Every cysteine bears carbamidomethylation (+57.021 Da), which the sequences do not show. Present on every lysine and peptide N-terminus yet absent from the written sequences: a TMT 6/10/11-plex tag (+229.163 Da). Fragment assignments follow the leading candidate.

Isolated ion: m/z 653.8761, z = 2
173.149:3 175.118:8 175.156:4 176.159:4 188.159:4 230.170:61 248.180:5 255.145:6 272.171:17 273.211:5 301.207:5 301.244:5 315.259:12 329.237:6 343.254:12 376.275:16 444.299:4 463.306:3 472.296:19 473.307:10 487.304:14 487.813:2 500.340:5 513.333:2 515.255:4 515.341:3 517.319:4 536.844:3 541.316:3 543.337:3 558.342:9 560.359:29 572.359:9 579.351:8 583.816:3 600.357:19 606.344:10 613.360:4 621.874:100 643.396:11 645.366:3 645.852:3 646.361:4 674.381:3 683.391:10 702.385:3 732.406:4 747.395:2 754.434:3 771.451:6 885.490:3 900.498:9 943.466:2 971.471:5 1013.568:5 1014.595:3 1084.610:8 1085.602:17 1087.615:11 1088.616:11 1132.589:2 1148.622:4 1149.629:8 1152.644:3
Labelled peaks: 376.275 -> y1, 463.306 -> y2, 560.359 -> y3, 343.254 -> b1, 472.296 -> b2, 600.357 -> b3, 747.395 -> b4, 543.337 -> y3-NH3, 643.396 -> y4-CH4SO, 771.451 -> y5-CH4SO, 900.498 -> y6-CH4SO, 683.391 -> b4-CH4SO, 315.259 -> a1, 444.299 -> a2, 572.359 -> a3, 621.874 -> parent-CH4SO++, 645.366 -> parent-NH3++, 230.170 -> tag ion
Suggested sequence: LEQM(ox)PSK
Conf.: firm
Molecular formula: C51[13C]8H101N11[15N]2O17S
Calculated monoisotopic mass: 1305.7368 Da
Explained intensity: 56%
Backbone bonds with an ion: 6 of 6

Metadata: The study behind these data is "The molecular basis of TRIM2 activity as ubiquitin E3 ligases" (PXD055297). The study's record names Homo sapiens and Mus musculus. Recorded for this sample: method: TMT isobaric labelling, high pH reversed-phase fractionation, nanoLC-MS/MS DDA; fraction: fraction 11. The proteins underwent trypsin digestion. Method used for fragmentation: HCD.